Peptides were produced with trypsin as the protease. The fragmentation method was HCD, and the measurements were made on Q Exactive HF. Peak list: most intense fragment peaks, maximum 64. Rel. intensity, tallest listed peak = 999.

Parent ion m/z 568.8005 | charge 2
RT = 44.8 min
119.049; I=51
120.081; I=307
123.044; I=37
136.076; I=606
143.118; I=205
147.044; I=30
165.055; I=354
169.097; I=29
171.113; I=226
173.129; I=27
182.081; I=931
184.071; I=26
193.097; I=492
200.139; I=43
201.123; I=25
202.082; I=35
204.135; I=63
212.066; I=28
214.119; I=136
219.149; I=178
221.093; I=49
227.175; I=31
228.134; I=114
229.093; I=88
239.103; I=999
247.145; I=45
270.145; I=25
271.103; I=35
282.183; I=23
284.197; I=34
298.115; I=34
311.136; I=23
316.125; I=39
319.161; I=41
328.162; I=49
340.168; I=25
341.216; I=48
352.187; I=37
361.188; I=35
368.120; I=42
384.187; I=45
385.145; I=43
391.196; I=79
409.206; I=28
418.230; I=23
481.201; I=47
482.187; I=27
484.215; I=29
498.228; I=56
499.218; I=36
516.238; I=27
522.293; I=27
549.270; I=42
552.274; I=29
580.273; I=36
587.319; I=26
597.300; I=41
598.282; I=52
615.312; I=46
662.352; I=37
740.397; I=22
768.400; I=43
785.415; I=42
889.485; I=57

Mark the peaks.
182.08 is y1+ | 239.10 is y2+ | 352.19 is y3+ | 409.21 is y4+ | 522.29 is y5+ | 214.12 is b2+ | 328.16 is b3+ | 615.31 is b6+ | 785.42 is b8+ | 221.09 is y2-H2O+ | 391.20 is y4-H2O+ | 311.14 is b3-NH3+ | 484.22 is b5-H2O+ | 597.30 is b6-H2O+ | 598.28 is b6-NH3+ | 587.32 is a6+ | 143.12 is internal IG-CO | 171.11 is internal IG | 173.13 is internal SL-CO | 184.07 is internal NS-H2O | 201.12 is internal SL | 202.08 is internal NS | 227.18 is internal LI | 228.13 is internal GLG | 229.09 is internal NN | 284.20 is internal LIG | 298.12 is internal NNS-H2O | 316.13 is internal NNS | 341.22 is internal IGLG | 136.08 is immonium Y

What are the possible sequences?
VNNSSLIGLGY
Match confidence: 0.99
Close rivals: none

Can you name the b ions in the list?
b2, b3, b6 and b8.

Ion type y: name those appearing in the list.
y1, y2, y3, y4 and y5.

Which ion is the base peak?
Ion: y2+. m/z: 239.103. Corresponds to the last 2 residues (GY), charge 1+.

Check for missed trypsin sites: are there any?
None were missed.